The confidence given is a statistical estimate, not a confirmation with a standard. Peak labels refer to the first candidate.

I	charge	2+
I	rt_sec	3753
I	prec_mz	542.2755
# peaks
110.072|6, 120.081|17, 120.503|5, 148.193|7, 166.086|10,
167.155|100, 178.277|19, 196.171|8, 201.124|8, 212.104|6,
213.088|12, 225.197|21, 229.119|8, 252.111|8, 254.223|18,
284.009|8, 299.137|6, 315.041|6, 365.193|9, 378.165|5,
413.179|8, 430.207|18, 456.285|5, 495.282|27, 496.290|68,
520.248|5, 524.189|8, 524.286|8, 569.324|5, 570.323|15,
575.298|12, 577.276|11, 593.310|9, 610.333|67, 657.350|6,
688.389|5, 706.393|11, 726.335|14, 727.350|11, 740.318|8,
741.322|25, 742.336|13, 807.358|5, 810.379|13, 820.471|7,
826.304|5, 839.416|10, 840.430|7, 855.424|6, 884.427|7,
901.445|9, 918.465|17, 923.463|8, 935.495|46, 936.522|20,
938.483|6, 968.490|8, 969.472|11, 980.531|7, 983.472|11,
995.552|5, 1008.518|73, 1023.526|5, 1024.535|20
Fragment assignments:
110.07 H immonium
120.08 F immonium
166.09 y1
201.12 a2
229.12 b2
365.19 int IHN
378.17 y3
495.28 c4-H
496.29 c4
575.30 b5-H2O
593.31 b5
610.33 c5
688.39 b6-H2O
706.39 b6
726.34 z6
820.47 c7
839.42 z7
840.43 z7+H
855.42 y7
901.45 b8-NH3
918.47 b8
935.50 c8
938.48 z8
First choice: EVIHNLPDF, probability 0.99
Mods: none; Chemical formula: C50H74N12O15; Theoretical neutral mass: 1082.5397 Da; Precursor error: -3.0 ppm; Intensity explained: 40%; Backbone bonds with an ion: 8 of 8; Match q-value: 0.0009; Protein: DnaJ homolog subfamily C member 10 (DNAJC10, Q8IXB1); Protein positions: 342-350; Residues whose order the peaks leave open: none

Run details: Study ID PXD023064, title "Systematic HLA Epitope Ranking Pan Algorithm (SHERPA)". The sample derives from Homo sapiens. These are peptides measured without any protease digest. Mass spectrometer: Orbitrap Fusion Lumos. Fragmentation method: EThcD.